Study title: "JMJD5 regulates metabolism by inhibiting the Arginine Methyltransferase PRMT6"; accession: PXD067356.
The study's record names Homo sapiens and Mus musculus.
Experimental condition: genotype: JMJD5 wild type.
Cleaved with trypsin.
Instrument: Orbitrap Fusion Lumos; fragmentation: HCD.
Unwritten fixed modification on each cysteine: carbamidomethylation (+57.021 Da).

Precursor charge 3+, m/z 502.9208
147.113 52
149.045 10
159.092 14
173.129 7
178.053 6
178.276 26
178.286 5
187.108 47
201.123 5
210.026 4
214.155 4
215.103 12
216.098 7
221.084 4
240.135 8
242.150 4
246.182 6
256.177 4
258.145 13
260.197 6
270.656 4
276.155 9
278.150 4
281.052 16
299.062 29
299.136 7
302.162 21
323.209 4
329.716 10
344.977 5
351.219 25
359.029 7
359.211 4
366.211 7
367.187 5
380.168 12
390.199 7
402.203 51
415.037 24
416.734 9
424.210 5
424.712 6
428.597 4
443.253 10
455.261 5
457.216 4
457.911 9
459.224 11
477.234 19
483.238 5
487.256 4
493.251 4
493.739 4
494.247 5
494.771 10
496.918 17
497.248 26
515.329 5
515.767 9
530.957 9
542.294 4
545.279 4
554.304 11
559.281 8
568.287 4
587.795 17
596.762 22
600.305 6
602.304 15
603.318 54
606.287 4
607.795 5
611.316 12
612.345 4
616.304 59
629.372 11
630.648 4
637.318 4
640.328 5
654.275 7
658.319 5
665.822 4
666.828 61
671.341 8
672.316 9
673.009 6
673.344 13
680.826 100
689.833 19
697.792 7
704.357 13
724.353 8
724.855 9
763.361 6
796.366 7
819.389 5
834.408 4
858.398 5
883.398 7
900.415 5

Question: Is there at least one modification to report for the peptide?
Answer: Nope.

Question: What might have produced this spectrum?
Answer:
1. RFRPMDNLSGGEK (0.99)

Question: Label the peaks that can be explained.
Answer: 147.113 = y1; 173.129 = internal LS-28; 201.123 = internal LS; 258.145 = y2-18; 270.656 = b4-17(2+); 276.155 = y2; 390.199 = y4; 402.203 = b6(2+); 443.253 = b3-17; 459.224 = b7(2+); 477.234 = y5; 496.918 = parent-18(3+); 497.248 = parent-17(3+); 515.767 = b8(2+); 559.281 = b9(2+); 587.795 = b10(2+); 607.795 = b11-17(2+); 616.304 = b11(2+); 666.828 = y12-18(2+); 671.341 = b5-17; 672.316 = b12-17(2+); 680.826 = b12(2+); 704.357 = y7; 819.389 = y8; 900.415 = b7-17

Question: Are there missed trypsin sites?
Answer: The enzyme failed to cut after R1, giving a count of 1.

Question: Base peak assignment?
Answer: Ion b12(2+) is the peak at m/z 680.826: the first 12 residues (RFRPMDNLSGGE), charge 2+.

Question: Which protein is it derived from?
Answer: Structural maintenance of chromosomes protein 1A (SMC1A, Q14683, Homo sapiens), residues 1121 to 1133; number of other genes with the same peptide: 1.

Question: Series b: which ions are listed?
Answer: b6, b7, b8, b9, b10, b11 and b12.